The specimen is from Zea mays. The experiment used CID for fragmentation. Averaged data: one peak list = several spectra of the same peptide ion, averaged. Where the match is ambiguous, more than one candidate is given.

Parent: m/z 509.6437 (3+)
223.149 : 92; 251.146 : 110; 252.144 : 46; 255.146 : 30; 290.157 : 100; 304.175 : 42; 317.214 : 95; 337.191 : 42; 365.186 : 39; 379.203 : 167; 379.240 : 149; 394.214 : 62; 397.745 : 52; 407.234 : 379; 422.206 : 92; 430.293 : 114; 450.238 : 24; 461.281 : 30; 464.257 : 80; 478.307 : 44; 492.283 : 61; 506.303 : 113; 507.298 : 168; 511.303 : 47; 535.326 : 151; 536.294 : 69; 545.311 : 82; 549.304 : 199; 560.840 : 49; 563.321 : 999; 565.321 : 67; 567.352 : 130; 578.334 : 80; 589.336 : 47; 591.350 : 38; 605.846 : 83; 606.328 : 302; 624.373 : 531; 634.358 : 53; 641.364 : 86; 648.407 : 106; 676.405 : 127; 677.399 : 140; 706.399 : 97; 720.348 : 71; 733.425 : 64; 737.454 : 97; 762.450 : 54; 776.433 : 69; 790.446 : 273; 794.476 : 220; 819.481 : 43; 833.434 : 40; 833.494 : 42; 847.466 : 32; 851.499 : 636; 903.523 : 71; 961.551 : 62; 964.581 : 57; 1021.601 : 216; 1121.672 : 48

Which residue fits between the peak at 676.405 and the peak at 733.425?
The gap comes to 57.020. The residue that fits is glycine (G), residue mass 57.021.

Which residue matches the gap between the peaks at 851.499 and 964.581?
Between the peaks lies a gap of 113.082, matching leucine or isoleucine (L/I), for which the residue mass is 113.084.

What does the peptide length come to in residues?
Length: 16 residues.

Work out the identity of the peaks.
* 317.214 = y3 +AVK
* 430.293 = y4 +L
* 567.352 = y5 +H
* 624.373 = y6 +G
* 737.454 = y7 +L
* 794.476 = y8 +G
* 397.745 = y8^2
* 851.499 = y9 +G
* 964.581 = y10 +L
* 1021.601 = y11 +G
* 511.303 = y11^2
* 560.840 = y12^2 +V
* 251.146 = b2 +HL
* 407.234 = b4 +GV
* 506.303 = b5 +V
* 563.321 = b6 +G
* 676.405 = b7 +L
* 733.425 = b8 +G
* 790.446 = b9 +G
* 903.523 = b10 +L
* 549.304 = b12^2 +GH
* 605.846 = b13^2 +L
* 641.364 = b14^2 +A
* 304.175 = y6-NH3^2
* 290.157 = b3-H2O
* 545.311 = b6-H2O
* 223.149 = a2
* 379.240 = a4
* 478.307 = a5
* 535.326 = a6
* 648.407 = a7
* 762.450 = a9
* 365.186 = int. GLGH
* 379.203 = int. GHLA

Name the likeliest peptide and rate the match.
1. HLGVVGLGGLGHLAVK - 99%

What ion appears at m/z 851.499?
The peak at m/z 851.499 belongs to y9, i.e. the last 9 residues (GGLGHLAVK), charge 1+.

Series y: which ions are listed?
y3, y4, y5, y6, y7, y8, y9, y10, y11 and y12.